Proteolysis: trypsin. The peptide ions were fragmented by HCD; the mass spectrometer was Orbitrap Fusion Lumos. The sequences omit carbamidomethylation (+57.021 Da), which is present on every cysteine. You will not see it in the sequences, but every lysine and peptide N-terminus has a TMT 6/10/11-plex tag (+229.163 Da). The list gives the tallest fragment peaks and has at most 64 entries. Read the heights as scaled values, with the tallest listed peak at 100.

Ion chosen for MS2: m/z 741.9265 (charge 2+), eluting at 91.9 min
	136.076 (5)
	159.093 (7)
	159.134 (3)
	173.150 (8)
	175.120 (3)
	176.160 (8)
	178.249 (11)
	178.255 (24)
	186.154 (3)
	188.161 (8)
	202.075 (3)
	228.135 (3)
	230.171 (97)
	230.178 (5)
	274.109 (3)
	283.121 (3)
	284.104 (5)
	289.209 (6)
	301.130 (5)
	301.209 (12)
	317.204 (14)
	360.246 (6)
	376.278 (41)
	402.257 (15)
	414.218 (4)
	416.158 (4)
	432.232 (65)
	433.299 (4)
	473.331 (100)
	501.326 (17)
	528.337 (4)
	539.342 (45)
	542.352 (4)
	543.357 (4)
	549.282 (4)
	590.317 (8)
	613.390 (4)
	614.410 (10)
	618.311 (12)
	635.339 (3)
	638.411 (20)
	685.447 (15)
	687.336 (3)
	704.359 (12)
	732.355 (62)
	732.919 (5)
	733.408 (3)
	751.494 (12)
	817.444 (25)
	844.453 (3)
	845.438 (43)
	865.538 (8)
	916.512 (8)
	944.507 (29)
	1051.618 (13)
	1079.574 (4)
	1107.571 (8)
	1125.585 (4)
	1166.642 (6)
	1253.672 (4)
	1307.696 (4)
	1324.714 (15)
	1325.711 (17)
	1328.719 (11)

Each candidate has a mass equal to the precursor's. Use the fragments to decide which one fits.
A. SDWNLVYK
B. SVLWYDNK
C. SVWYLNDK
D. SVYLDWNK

Candidate A. Matching b and y ions: 14 for A, 4 for B, 4 for C and 4 for D.

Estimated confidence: high, 99%
Labelled peaks: {"136.076": "immonium Y", "159.093": "immonium W", "228.135": "int. NL", "230.171": "cleaved tag", "289.209": "a1", "301.130": "int. WN", "317.204": "b1", "376.278": "y1", "414.218": "b2-H2O", "416.158": "int. DWN", "432.232": "b2", "539.342": "y2", "590.317": "a3", "618.311": "b3", "638.411": "y3", "704.359": "a4", "732.355": "b4", "732.919": "p-H2O^2", "733.408": "p-NH3^2", "751.494": "y4", "817.444": "a5", "845.438": "b5", "865.538": "y5", "916.512": "a6", "944.507": "b6", "1051.618": "y6", "1079.574": "a7", "1107.571": "b7", "1166.642": "y7"}